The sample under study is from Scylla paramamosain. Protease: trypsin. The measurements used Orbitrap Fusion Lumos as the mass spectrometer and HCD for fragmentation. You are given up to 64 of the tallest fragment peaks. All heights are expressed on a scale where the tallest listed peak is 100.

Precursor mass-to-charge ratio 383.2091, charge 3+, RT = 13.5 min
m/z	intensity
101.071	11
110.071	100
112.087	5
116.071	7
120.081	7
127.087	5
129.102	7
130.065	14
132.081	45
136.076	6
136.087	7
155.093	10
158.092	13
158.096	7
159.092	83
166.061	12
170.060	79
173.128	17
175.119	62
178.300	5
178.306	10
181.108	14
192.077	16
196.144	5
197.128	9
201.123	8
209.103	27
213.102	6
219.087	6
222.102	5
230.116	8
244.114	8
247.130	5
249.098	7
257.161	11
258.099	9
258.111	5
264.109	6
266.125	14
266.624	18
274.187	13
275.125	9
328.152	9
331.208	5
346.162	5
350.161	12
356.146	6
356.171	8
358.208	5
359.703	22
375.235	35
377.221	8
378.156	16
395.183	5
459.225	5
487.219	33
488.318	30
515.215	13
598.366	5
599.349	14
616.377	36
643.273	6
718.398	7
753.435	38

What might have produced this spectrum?
WAHHQLTVR (near certain)

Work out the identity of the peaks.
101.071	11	Imm-Q
110.071	100	Imm-H
112.087	5	Imm-R-NH3
116.071	7	?
120.081	7	?
127.087	5	?
129.102	7	?
130.065	14	?
132.081	45	?
136.076	6	?
136.087	7	?
155.093	10	?
158.092	13	y1-NH3
158.096	7	?
159.092	83	Imm-W
166.061	12	?
170.060	79	?
173.128	17	int. TV-CO
175.119	62	y1
178.300	5	?
178.306	10	?
181.108	14	int. AH-CO
192.077	16	?
196.144	5	?
197.128	9	?
201.123	8	int. TV
209.103	27	int. AH
213.102	6	?
219.087	6	?
222.102	5	?
230.116	8	?
244.114	8	?
247.130	5	int. HH-CO
249.098	7	?
257.161	11	y2-NH3
258.099	9	?
258.111	5	?
264.109	6	?
266.125	14	int. HQ
266.624	18	b4²⁺
274.187	13	y2
275.125	9	int. HH
328.152	9	?
331.208	5	?
346.162	5	int. AHH
350.161	12	?
356.146	6	?
356.171	8	?
358.208	5	y3-NH3
359.703	22	?
375.235	35	y3
377.221	8	y6²⁺
378.156	16	?
395.183	5	b3
459.225	5	?
487.219	33	?
488.318	30	y4
515.215	13	?
598.366	5	y5-H2O
599.349	14	y5-NH3
616.377	36	y5
643.273	6	b5-NH3
718.398	7	?
753.435	38	y6

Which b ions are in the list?
b3 and b4.